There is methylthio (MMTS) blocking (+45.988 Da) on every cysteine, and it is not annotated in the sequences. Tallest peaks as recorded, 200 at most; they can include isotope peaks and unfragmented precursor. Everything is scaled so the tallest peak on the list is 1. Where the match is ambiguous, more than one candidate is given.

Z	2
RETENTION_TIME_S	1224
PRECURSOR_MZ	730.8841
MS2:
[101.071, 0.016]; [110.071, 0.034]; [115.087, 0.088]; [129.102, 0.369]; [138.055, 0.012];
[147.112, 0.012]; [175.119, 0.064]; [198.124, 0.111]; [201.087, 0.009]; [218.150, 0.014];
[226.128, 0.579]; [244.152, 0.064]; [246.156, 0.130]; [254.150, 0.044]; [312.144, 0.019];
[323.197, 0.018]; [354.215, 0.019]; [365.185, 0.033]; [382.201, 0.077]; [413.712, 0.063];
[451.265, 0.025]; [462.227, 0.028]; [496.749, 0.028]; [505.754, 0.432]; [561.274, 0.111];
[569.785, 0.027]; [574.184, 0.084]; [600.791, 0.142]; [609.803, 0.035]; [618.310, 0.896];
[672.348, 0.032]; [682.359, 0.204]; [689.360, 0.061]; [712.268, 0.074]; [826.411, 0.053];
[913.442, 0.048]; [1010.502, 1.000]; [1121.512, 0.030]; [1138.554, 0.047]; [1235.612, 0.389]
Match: PKPQPSHNLSEAR
Confidence in the match: 99%
Modified residues: none; Chemical formula: C62H101N21O20; Precursor mass error: +0.3 ppm; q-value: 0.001; Species: Gallus gallus; Precursor neutral mass: 1459.754 Da
What each peak is: 175.12 = y1; 246.16 = y2; 462.23 = y4; 689.36 = y6; 826.41 = y7; 413.71 = y7^2; 913.44 = y8; 1010.50 = y9; 505.75 = y9^2; 1138.55 = y10; 569.79 = y10^2; 1235.61 = y11; 618.31 = y11^2; 682.36 = y12^2; 451.27 = b4; 496.75 = y9-18^2; 561.27 = y10-17^2; 609.80 = y11-17^2; 201.09 = internal EA; 354.22 = internal KPQ; 101.07 = imm. Q; 110.07 = imm. H

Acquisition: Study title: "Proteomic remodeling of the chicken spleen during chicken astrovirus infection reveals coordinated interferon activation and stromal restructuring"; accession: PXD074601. Sample source (organism): Gallus gallus. The sample: strain: specific-pathogen-free White Leghorn; material: spleen; time: 4 days post-infection. Protein digestion was performed with trypsin. The experiment used Q Exactive as its mass spectrometer.